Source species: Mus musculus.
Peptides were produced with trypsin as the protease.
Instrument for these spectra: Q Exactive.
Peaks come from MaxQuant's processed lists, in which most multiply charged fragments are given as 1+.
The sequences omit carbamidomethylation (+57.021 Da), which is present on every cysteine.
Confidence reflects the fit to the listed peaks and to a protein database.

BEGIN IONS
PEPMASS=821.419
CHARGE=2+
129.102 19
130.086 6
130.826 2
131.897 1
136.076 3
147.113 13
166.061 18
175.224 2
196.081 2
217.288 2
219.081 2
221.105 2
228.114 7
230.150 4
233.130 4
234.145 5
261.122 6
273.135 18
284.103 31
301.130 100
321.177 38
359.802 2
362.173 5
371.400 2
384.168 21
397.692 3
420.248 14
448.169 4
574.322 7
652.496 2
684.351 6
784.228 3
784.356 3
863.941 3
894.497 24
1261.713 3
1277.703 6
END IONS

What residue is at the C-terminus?
Residue: lysine (K).

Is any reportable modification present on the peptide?
Yes, it is modified: oxidation on M3.

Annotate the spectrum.
  129.10 y(1)-H2O
  130.09 y(1)-NH3
  136.08 immonium Y
  147.11 y(1)
  219.08 internal-M[+15.9949]A
  230.15 internal-TK
  233.13 internal-PY-CO
  234.15 y(2)
  261.12 internal-PY
  273.14 a(2)
  301.13 b(2)
  321.18 y(3)
  362.17 internal-PYT
  384.17 b(3)-CH4SO
  420.25 y(4)
  448.17 b(3)
  574.32 internal-PYTIV
  684.35 b(6)-CH4SO
  894.50 y(8)

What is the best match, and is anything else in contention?
  YHM[+15.9949]ATKPYTIVSSK - 99%

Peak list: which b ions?
b2 and b3.

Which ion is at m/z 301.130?
That's b(2) at m/z 301.130, in other words the first 2 residues (YH), charge 1+.

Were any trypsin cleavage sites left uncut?
No missed sites.